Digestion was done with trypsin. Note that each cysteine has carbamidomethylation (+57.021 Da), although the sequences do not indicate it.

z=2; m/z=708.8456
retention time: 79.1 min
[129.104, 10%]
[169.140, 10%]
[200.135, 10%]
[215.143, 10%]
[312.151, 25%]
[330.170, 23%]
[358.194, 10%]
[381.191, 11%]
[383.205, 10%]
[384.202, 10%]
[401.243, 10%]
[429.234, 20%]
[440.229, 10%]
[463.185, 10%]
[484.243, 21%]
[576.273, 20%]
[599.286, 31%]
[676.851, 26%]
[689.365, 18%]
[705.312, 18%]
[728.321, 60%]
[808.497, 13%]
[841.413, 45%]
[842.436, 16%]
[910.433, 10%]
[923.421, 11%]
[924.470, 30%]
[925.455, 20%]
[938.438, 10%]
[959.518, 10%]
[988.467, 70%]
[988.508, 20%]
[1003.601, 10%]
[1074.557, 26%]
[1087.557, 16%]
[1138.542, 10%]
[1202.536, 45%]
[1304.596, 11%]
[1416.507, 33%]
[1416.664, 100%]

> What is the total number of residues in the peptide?
It has 12 residues.

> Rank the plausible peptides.
LTDVM[+15.9949]LEAFM[+15.9949]SK
Certainty: 0.90

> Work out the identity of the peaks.
y1-H2O+ 129.104, b2+ 215.143, b3-H2O+ 312.151, b3+ 330.170, a4+ 401.243, b4+ 429.234, int(TDVM[+15.9949]) 463.185, b5+ 576.273, y5+ 599.286, b6+ 689.365, y6+ 728.321, y7+ 841.413, y8+ 988.467, y10-CH4SO+ 1138.542, y10+ 1202.536

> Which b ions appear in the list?
b2, b3, b4, b5 and b6.

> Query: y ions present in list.
y5, y6, y7, y8 and y10.

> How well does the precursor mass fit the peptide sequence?
The m/z calculates to 708.8411, so the error is +6.4 ppm.